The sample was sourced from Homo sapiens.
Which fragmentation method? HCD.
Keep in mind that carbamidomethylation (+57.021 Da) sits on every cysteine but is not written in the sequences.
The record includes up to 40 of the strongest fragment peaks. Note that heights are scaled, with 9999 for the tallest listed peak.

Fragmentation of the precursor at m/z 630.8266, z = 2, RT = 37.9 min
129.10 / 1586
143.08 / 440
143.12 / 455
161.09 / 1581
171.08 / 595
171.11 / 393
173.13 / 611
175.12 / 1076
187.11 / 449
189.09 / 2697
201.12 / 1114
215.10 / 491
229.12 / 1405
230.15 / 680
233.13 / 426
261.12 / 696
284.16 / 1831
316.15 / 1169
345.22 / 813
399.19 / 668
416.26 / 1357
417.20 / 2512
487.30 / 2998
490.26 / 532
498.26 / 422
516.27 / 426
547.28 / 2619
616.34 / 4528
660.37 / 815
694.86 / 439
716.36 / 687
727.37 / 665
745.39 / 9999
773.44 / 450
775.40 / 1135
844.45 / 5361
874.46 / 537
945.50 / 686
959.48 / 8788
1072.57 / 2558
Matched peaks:
175.12  y1 +R
345.22  y3 +AV
416.26  y4 +A
487.30  y5 +A
616.34  y6 +E
745.39  y7 +E
844.45  y8 +V
959.48  y9 +D
1072.57  y10 +L
189.09  b2 +TS
417.20  b4 +LD
516.27  b5 +V
727.37  y7-H2O
171.08  b2-H2O
284.16  b3-H2O
399.19  b4-H2O
498.26  b5-H2O
161.09  a2
143.08  int. AA
143.12  int. AV-CO
171.11  int. AV
173.13  int. SL-CO
187.11  int. DV-CO
201.12  int. SL
215.10  int. DV
229.12  int. LD
316.15  int. SLD
Proposed peptide: TSLDVEEAAAVR
Assignment confidence: almost certain, 99%
Modified residues: none
Formula: C52H89N15O21
Theoretical neutral mass: 1259.6357 Da
Precursor mass error: +2.3 ppm
Intensity explained: 83%
Source protein: Neutral cholesterol ester hydrolase 1 (NCEH1, Q6PIU2)
Protein's organism: Homo sapiens
Stretches of unproven order: T1-S2, A10-V11